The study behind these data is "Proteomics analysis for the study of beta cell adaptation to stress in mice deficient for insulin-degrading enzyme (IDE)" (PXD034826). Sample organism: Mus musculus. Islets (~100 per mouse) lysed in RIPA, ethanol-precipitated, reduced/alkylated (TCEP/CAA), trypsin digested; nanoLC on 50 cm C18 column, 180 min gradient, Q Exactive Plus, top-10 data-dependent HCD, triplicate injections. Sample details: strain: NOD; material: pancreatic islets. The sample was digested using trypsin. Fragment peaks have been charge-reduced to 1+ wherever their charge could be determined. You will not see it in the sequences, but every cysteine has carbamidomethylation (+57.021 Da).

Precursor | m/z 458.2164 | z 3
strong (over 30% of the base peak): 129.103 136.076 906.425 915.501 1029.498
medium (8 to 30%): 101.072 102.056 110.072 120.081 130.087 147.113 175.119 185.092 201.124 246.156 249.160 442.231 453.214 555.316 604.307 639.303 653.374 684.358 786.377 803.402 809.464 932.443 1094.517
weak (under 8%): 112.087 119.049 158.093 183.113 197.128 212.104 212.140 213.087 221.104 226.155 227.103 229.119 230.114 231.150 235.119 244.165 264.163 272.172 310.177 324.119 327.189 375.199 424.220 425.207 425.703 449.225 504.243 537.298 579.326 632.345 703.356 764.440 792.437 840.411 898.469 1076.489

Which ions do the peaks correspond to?
175.119 (y1 +R), 246.156 (y2 +A), 375.199 (y3 +E), 504.243 (y4 +E), 803.402 (y7 +GNK), 932.443 (y8 +E), 1029.498 (y9 +P), 229.119 (b2 +VE), 158.093 (y1-17), 786.377 (y7-17), 201.124 (a2), 102.056 (Imm-E), 112.087 (Imm-R-17)

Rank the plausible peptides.
  VEDPEGNKEEAR (very strong, 99%)

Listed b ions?
b2.

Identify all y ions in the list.
y1, y2, y3, y4, y7, y8 and y9.

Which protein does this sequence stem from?
Filamin-B (Flnb, Q80X90), residues 293 to 304.

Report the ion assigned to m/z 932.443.
The ion y8 gives the peak at m/z 932.443; it corresponds to the last 8 residues (EGNKEEAR), charge 1+.